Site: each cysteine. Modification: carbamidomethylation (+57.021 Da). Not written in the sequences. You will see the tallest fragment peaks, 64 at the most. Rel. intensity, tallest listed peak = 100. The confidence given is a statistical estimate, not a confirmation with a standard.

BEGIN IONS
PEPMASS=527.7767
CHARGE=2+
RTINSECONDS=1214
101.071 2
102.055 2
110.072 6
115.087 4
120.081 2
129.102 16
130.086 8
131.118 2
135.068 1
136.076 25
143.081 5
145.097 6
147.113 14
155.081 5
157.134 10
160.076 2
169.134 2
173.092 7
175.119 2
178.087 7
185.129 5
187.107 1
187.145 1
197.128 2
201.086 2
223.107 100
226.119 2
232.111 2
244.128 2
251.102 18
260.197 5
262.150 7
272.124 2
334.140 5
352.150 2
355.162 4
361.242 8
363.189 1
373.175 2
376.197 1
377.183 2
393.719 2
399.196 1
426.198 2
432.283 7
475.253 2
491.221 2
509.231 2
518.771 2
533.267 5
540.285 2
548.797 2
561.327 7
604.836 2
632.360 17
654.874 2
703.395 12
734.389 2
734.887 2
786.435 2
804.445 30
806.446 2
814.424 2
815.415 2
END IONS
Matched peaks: none made
Peptide: unidentified

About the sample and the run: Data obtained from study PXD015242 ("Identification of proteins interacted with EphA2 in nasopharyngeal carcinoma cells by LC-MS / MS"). Sample organism: Homo sapiens. Recorded for this sample: strain: 5-8F nasopharyngeal carcinoma cell line; material: cell lysate; health: nasopharyngeal carcinoma; extract: anti-EphA2 co-immunoprecipitate, SDS-PAGE in-gel tryptic digest. Peptides were produced with trypsin as the protease. Measured on Q Exactive (HCD).